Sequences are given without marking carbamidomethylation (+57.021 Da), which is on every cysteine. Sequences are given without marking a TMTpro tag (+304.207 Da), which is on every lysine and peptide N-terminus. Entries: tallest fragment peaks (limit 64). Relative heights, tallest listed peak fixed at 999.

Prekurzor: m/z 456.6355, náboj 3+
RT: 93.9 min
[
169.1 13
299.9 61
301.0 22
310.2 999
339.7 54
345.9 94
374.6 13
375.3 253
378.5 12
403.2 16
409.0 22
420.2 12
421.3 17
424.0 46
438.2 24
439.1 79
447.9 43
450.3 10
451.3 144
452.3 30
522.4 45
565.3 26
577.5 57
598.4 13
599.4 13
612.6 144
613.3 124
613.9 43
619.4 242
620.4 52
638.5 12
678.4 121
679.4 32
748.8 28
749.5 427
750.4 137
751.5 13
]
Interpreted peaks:
310.2: y3++
345.9: y4++
375.3: b4++
424.0: b5++
451.3: y1
522.4: y2
565.3: b2
619.4: y3
620.4: y3 M+1
678.4: b3
679.4: b3 M+1
749.5: b4
750.4: b4 M+1
What it could be:
1. FILAPAK (99%)
Elemental formula: C54[13C]14H112N10[15N]4O14 | Calculated monoisotopic mass: 1366.8834 Da | Mass error: +1.0 ppm | Cleavages seen: 5 of 6 | Protein match: Prolyl 4-hydroxylase subunit alpha-1 (P4ha1, P54001) | Residues: 321-327

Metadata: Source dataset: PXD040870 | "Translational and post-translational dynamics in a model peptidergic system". The biological material was derived from Rattus norvegicus. For digestion, trypsin was used. MS/MS on Orbitrap Fusion Lumos, fragmentation by CID. The fragment scans are low resolution (about ±0.5 m/z).